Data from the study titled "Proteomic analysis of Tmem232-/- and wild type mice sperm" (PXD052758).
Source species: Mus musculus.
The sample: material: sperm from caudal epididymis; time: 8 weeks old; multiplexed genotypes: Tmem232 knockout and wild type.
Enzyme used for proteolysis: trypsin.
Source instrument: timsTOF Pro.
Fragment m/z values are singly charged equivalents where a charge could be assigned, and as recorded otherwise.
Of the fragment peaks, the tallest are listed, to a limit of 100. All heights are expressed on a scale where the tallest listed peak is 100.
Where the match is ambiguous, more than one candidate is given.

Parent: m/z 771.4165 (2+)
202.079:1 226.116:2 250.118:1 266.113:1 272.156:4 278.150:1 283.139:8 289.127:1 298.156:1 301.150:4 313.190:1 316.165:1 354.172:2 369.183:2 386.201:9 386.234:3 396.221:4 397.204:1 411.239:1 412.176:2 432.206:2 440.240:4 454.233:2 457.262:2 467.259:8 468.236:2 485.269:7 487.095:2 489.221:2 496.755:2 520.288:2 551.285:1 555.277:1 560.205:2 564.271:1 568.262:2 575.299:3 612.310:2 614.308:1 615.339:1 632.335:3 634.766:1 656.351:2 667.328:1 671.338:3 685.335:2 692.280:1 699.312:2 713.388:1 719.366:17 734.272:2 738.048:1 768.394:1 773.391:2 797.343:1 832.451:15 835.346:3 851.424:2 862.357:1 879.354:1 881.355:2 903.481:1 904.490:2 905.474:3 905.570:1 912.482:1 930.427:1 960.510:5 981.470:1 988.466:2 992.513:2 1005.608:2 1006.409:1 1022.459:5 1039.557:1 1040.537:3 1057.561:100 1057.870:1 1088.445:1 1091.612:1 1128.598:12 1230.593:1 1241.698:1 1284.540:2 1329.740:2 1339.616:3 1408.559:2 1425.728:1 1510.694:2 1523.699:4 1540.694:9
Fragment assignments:
- y(6), 632.335
- y(7), 719.366
- y(8), 832.451
- y(9), 903.481
- y(10), 960.510
- y(11), 1057.561
- y(12), 1128.598
- b(3), 301.150
- b(5), 485.269
- y(11)-H2O, 1039.557
- y(11)-NH3, 1040.537
- y(14)-NH3++, 656.351
- y(15)-NH3, 1425.728
- b(3)-H2O, 283.139
- b(4)-H2O, 396.221
- b(4)-NH3, 397.204
- b(5)-H2O, 467.259
- int NSLA, 386.201
Proposed sequence: VNSLAPGAISGTEGLR
Posterior probability: 99%
Elemental formula: C65H112N20O23
Precursor mass error: -1.6 ppm
Source protein: Peroxisomal 2,4-dienoyl-CoA reductase [(3E)-enoyl-CoA-producing] (Decr2, Q9WV68)
Position in protein: 203-218
Species: Mus musculus